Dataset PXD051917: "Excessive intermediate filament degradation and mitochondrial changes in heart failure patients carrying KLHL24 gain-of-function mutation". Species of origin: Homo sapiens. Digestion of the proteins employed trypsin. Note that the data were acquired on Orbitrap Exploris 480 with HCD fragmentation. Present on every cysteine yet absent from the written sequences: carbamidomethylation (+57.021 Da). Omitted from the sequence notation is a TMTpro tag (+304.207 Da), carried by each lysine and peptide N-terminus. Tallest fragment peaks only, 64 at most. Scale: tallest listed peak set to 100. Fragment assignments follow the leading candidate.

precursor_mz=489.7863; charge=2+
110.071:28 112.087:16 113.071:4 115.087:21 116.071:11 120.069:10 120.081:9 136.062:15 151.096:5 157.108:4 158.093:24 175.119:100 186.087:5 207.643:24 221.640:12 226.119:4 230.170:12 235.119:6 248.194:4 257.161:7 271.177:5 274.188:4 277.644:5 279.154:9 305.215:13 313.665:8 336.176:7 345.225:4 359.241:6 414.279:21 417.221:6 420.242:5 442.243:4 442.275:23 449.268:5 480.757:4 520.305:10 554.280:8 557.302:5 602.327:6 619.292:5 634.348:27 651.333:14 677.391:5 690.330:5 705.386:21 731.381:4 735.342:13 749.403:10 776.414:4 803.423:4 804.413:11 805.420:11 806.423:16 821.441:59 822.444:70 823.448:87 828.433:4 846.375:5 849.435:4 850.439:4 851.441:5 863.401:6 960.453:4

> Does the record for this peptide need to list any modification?
No, none.

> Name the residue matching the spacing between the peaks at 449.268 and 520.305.
Taking the difference yields 71.037, in agreement with alanine (A), residue mass 71.037.

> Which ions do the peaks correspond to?
| m/z | ion |
|---|---|
| 175.119 | y_1+ |
| 274.188 | y_2+ |
| 345.225 | y_3+ |
| 449.268 | b_2+ |
| 520.305 | b_3+ |
| 634.348 | b_4+ |
| 705.386 | b_5+ |
| 157.108 | y_1-H2O+ |
| 158.093 | y_1-NH3+ |
| 257.161 | y_2-NH3+ |
| 442.243 | y_4-NH3+ |
| 677.391 | a_5+ |
| 112.087 | R-NH3 immonium |
| 305.215 | whole tag |

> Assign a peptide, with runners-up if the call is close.
GSANAVR
Probability: 0.98